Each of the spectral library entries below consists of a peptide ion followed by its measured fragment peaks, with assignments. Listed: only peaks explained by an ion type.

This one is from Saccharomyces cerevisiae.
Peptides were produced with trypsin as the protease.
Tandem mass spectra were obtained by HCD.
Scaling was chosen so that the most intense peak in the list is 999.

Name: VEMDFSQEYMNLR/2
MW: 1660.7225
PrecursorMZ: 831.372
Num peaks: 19
101.071 150 immonium Q
102.055 107 immonium E
104.053 174 immonium M
120.081 366 immonium F
136.075 88 immonium Y
175.120 439 y_1
201.124 583 a_2
229.119 845 b_2
288.203 157 y_2
402.247 158 y_3
475.183 216 b_4
533.287 227 y_4
696.353 431 y_5
825.399 457 y_6
953.458 371 y_7
1040.485 999 y_8
1187.562 527 y_9
1302.580 516 y_10
1433.617 400 y_11
Reliability: 0.99

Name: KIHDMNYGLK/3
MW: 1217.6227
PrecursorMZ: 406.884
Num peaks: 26
104.053 463 immonium M
110.072 470 immonium H
129.103 999 y_1-H2O
130.087 573 y_1-NH3
136.076 742 immonium Y
147.114 617 y_1
181.614 95 b_3-NH3(2+)
221.093 69 internal YG
239.128 213 b_4-NH3(2+)
247.642 88 b_4(2+)
251.151 115 internal IH
253.096 153 internal HD
260.199 124 y_2
278.116 73 internal NY
317.221 263 y_3
361.671 66 b_6-NH3(2+)
362.221 108 b_3-NH3
379.245 73 b_3
471.721 61 b_8-NH3(2+)
477.248 231 b_4-NH3
480.282 249 y_4
494.277 163 b_4
577.300 104 y_5-NH3
594.326 114 y_5
608.282 63 b_5-NH3
840.387 77 y_7
Reliability: 0.99

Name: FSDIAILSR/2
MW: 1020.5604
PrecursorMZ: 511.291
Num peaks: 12
120.081 999 immonium F
175.120 120 y_1
207.114 175 a_2
235.108 85 b_2
245.128 71 y_2-NH3
332.125 89 b_3-H2O
350.136 138 b_3
488.324 139 y_4
559.356 380 y_5
672.441 187 y_6
787.472 257 y_7
874.508 249 y_8
Reliability: 0.99